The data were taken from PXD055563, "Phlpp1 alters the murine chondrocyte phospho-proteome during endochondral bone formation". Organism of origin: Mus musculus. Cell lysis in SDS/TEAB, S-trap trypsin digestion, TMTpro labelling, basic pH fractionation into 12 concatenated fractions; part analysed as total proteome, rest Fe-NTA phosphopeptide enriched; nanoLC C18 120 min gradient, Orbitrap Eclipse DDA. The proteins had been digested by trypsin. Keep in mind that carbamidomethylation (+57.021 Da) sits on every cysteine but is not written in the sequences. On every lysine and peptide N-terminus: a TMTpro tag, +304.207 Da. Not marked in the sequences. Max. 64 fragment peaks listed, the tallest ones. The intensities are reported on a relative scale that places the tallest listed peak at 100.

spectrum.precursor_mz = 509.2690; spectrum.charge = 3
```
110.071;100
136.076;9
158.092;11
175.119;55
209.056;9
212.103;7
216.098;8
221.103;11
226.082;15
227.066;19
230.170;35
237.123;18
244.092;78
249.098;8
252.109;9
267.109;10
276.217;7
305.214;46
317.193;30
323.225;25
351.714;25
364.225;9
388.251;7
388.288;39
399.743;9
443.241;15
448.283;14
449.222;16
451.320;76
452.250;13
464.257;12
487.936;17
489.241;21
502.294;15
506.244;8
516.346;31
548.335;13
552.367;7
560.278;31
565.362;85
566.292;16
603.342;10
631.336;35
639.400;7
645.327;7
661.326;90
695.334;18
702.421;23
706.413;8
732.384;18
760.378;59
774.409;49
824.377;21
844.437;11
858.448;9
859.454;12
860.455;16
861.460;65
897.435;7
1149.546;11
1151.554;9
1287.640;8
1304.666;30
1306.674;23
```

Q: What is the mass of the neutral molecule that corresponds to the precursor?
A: Using (m/z − 1.00728) × 3, the mass is 1524.785 Da.

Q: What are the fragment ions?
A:
| m/z | ion |
|---|---|
| 451.320 | y1 +K |
| 565.362 | y2 +N |
| 702.421 | y3 +H |
| 351.714 | y3++ |
| 452.250 | b1 +M(ox) |
| 566.292 | b2 +N |
| 695.334 | b3 +E |
| 824.377 | b4 +E |
| 548.335 | y2-NH3 |
| 502.294 | b2-CH4SO |
| 631.336 | b3-CH4SO |
| 760.378 | b4-CH4SO |
| 897.435 | b5-CH4SO |
| 487.936 | parent-CH4SO+++ |
| 110.071 | immonium H |
| 305.214 | whole tag |

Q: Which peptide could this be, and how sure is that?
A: M(ox)NEEHNK
Certainty: 99%

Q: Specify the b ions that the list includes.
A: b1, b2, b3 and b4.

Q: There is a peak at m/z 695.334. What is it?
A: The m/z 695.334 peak is b3, meaning the first 3 residues (MNE), charge 1+.

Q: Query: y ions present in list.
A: y1, y2 and y3.